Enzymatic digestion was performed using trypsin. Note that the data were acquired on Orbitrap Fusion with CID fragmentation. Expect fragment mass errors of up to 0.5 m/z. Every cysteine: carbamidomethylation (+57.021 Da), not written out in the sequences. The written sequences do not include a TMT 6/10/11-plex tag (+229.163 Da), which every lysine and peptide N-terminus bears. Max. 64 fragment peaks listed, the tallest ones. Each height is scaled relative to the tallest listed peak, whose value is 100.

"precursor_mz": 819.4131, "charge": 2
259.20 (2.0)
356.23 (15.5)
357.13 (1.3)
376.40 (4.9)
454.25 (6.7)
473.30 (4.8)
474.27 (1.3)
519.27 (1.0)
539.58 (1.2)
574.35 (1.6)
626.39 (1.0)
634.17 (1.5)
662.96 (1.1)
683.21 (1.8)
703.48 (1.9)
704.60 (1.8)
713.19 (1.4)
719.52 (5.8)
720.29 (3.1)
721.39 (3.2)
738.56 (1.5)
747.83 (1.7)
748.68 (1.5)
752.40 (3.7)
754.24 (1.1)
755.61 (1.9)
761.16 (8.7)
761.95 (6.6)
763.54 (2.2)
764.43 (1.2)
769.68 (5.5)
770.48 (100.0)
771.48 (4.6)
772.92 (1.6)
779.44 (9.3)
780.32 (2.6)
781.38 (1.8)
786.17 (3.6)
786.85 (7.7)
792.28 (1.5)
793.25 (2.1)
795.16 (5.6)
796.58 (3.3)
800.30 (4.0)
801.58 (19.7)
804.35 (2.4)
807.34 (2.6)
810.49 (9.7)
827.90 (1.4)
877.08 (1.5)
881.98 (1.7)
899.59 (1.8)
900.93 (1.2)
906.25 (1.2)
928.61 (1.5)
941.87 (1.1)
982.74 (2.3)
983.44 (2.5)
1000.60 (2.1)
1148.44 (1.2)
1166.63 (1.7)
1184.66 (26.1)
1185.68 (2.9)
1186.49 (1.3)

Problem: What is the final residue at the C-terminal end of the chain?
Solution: K = lysine.

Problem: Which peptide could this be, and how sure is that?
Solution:
1) GS(ph)PSTVSSSYK: very high, 99%

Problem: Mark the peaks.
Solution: {"356.23": "b2-H3PO4", "357.13": "b2-H3PO4 isotope", "376.40": "y1", "454.25": "b2", "721.39": "b5-H2O", "770.48": "prec-H3PO4^2", "800.30": "y5", "810.49": "prec-H2O^2", "982.74": "y7-H2O", "983.44": "y7-NH3", "1000.60": "y7", "1184.66": "y9", "1185.68": "y9 isotope"}

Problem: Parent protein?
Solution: Neurofilament medium polypeptide (Nefm, P08553), residues 43 to 53.

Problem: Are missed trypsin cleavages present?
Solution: The peptide contains none.

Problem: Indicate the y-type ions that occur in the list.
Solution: y1, y5, y7 and y9.

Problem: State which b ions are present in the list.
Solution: b2.